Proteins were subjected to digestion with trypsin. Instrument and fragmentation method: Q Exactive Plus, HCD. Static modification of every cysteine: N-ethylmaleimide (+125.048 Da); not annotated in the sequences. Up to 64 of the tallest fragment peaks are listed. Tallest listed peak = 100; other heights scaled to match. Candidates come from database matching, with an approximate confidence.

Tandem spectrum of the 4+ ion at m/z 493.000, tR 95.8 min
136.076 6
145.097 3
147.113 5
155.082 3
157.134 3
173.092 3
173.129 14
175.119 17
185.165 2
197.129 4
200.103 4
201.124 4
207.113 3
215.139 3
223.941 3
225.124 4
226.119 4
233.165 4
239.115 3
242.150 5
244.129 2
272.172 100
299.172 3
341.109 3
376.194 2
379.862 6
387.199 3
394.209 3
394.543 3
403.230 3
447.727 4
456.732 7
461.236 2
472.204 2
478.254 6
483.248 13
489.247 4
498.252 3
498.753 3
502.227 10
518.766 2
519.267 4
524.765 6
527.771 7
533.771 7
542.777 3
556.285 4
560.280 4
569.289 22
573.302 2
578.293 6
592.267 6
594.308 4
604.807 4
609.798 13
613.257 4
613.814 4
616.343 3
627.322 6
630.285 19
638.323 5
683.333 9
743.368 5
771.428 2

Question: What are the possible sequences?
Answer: HTKPEFTAAATALQDDPR
Conf.: secure, 99%

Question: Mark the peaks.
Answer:
145.097 TA-28 internal
155.082 TA-18 internal
173.092 TA internal
175.119 y1
226.119 TAA-18 internal
239.115 b2
242.150 LQ internal
244.129 TAA internal
272.172 y2
387.199 y3
447.727 b8-18^2
456.732 b8^2
472.204 LQDD internal
483.248 b9-18^2
502.227 y4
518.766 b10-18^2
527.771 b10^2
569.289 b11-18^2
578.293 b11^2
604.807 b12-18^2
613.257 y5-17
613.814 b12^2
630.285 y5
743.368 y6

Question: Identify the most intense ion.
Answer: Ion: y2. m/z: 272.172. Corresponds to the last 2 residues (PR), charge 1+.